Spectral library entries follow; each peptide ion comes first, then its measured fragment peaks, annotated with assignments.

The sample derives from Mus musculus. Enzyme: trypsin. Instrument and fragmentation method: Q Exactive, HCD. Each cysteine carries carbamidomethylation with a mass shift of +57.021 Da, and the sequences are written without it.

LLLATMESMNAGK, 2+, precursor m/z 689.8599
129.10; 0.17 y1-18
136.08; 0.15
147.11; 0.14 y1
175.12; 0.31
185.13; 0.10 int. LA
197.13; 0.15
199.07; 0.24 int. ES-18
199.18; 1.00 a2
201.12; 0.20
204.13; 0.16 y2
209.14; 0.11
211.11; 0.13
217.08; 0.12 int. ES
227.18; 0.88 b2
229.12; 0.10
242.15; 0.10
275.17; 0.13 y3
294.15; 0.20
298.14; 0.30
312.16; 0.19
316.15; 0.12
340.26; 0.13 b3
344.20; 0.10
389.21; 0.19 y4
431.23; 0.15
444.25; 0.41
520.25; 0.12 y5
559.29; 0.12
607.29; 0.30 y6
736.33; 0.25 y7
821.38; 0.53
867.36; 0.19 y8
932.41; 0.20
949.44; 0.42
950.46; 0.27
968.42; 0.25 y9
1039.46; 0.23 y10
1062.52; 0.30
1144.61; 0.19
1152.55; 0.13 y11
Reliability: very strong

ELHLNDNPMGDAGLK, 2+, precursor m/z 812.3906
129.10; 0.20 y1-18
130.09; 0.25 y1-17
147.11; 0.39 y1
173.13; 0.99
175.12; 0.23
201.12; 0.44
223.16; 0.27 int. LH-28
245.08; 0.10
251.15; 0.35 int. LH
260.20; 0.09 y2
302.30; 0.21
317.22; 0.25 y3
334.18; 0.10
362.18; 0.52 b3-18
380.19; 1.00 b3
388.25; 0.53 y4
401.15; 0.12 int. PMGD
445.19; 0.09
560.30; 0.19 y6
602.33; 0.28
691.33; 0.29 y7
704.35; 0.58 b6-18
788.40; 0.55 y8
790.39; 0.34
803.39; 0.10 parent-18^2
819.38; 0.18 b7-17
836.39; 0.12 b7
902.44; 0.25 y9
906.41; 0.29
907.41; 0.36
976.42; 0.11
993.44; 0.67
994.44; 0.98
1017.46; 0.20 y10
1106.51; 0.20
1107.52; 0.44
1131.50; 0.43 y11
1178.56; 0.24
1244.60; 0.34 y12
1293.58; 0.28
Reliability: very strong

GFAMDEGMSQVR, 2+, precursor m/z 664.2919
120.08; 0.63 imm. F
127.09; 0.17
129.10; 0.10
130.09; 0.03
136.08; 0.11
147.11; 0.03
158.09; 0.03 y1-17
175.09; 0.21 int. AM-28
175.12; 0.31 y1
177.09; 0.04
177.10; 0.97 a2
203.09; 0.07 int. AM
205.10; 1.00 b2
216.10; 0.04 int. SQ
228.13; 0.04 int. QV
231.11; 0.04
245.08; 0.04 int. DE
247.07; 0.09 int. MD
257.16; 0.03 y2-17
274.19; 0.07 y2
276.13; 0.55 b3
302.10; 0.09 int. DEG
302.30; 0.04
318.11; 0.08 int. AMD
402.24; 0.11 y3
472.26; 0.03 y4-17
489.28; 0.24 y4
517.27; 0.03
616.34; 0.03
620.32; 0.16 y5
645.35; 0.07
677.34; 0.75 y6
788.37; 0.14 y7-18
806.38; 0.70 y7
903.40; 0.03 y8-18
904.38; 0.04 y8-17
906.46; 0.03
921.41; 0.95 y8
1052.45; 0.45 y9
1123.48; 0.31 y10
Reliability: very strong

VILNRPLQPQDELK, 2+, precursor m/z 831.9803
129.10; 0.36 y1-18
130.09; 0.27 y1-17
147.11; 0.41 y1
185.17; 0.40 a2
213.16; 0.23 b2
217.37; 0.07
226.12; 0.07 int. QP
245.08; 0.05 int. DE
248.16; 0.05
254.12; 0.05
260.20; 0.26 y2
341.14; 0.21 int. PQD
371.23; 0.22 y3-18
389.24; 0.04 y3
470.19; 0.27 int. PQDE
504.26; 0.07 y4
579.36; 0.05 b5-17
583.27; 0.05 int. PQDEL
596.39; 0.21 b5
729.38; 0.45 y6
730.39; 0.10
778.53; 0.05 a7
782.44; 0.05 y13^2
806.52; 0.06 b7
835.51; 0.05
840.42; 0.05 y7-17
906.59; 0.27 a8
934.58; 1.00 b8
1062.56; 0.07
1067.58; 0.12 y9
1131.70; 0.06 a10
1159.69; 0.13 b10
1191.61; 0.05
1274.73; 0.45 b11
1375.77; 0.07 a12
1403.77; 0.41 b12
1405.76; 0.05
1450.80; 0.07 y12
1488.86; 0.06 a13
1516.84; 0.11 b13
Reliability: very strong